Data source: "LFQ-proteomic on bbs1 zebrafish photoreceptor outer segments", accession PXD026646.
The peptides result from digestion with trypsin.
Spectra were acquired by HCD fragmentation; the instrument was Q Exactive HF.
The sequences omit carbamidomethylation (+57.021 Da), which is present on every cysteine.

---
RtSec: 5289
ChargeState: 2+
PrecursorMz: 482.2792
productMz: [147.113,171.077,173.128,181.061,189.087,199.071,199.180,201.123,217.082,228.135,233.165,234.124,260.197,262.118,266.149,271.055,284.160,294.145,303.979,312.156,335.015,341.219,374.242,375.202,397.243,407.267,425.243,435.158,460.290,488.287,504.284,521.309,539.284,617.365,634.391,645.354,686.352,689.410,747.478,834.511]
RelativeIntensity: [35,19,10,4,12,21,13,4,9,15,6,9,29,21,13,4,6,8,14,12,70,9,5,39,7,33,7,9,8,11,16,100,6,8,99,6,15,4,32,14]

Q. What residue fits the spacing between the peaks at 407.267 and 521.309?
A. Spacing 114.042 -> asparagine (N), residue mass 114.043.

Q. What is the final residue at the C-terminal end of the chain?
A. Lysine, i.e. K.

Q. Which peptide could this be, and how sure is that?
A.
#1 ESLLNFIK	0.99

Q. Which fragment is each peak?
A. 147.113 y1, 260.197 y2, 407.267 y3, 521.309 y4, 634.391 y5, 747.478 y6, 374.242 y6²⁺, 834.511 y7, 217.082 b2, 504.284 y4-NH3, 617.365 y5-NH3, 199.071 b2-H2O, 312.156 b3-H2O, 425.243 b4-H2O, 539.284 b5-H2O, 686.352 b6-H2O, 189.087 a2, 173.128 internal-SL-CO, 201.123 internal-SL, 228.135 internal-LN, 234.124 internal-NF-CO, 262.118 internal-NF, 341.219 internal-LLN, 375.202 internal-LNF, 488.287 internal-LLNF

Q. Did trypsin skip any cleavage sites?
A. There are none.

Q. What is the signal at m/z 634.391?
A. m/z 634.391, ion y5, the last 5 residues (LNFIK), charge 1+.